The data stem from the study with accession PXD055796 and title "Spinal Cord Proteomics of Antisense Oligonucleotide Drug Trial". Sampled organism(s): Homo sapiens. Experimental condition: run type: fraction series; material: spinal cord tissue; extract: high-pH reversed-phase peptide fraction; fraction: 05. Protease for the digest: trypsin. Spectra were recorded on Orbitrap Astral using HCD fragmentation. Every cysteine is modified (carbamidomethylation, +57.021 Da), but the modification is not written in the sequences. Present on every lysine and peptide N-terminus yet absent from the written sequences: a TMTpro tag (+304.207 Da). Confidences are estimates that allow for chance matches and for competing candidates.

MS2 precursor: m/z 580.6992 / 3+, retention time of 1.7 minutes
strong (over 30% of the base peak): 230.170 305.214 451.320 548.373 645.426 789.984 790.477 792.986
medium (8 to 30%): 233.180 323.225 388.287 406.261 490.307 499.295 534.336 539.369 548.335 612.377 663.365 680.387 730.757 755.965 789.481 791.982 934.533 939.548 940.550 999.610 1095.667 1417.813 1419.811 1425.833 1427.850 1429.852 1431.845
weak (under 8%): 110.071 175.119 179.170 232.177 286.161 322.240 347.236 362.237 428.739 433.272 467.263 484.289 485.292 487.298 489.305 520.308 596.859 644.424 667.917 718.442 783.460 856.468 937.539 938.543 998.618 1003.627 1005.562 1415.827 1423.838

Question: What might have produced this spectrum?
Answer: TQEKPPK 0.98

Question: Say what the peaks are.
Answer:
intact tag	305.214
b1	406.261
y1	451.320
y4²⁺	539.369
b4²⁺	548.335
y2	548.373
b5²⁺	596.859
y3	645.426
b3	663.365
y6²⁺	667.917
b4	1095.667

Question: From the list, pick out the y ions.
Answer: y1, y2, y3, y4 and y6.

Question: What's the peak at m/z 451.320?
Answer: The ion y1 gives the peak at m/z 451.320; it corresponds to the last residue (K), charge 1+.

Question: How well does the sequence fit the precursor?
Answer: The error is -0.3 ppm relative to the theoretical m/z of 580.6994.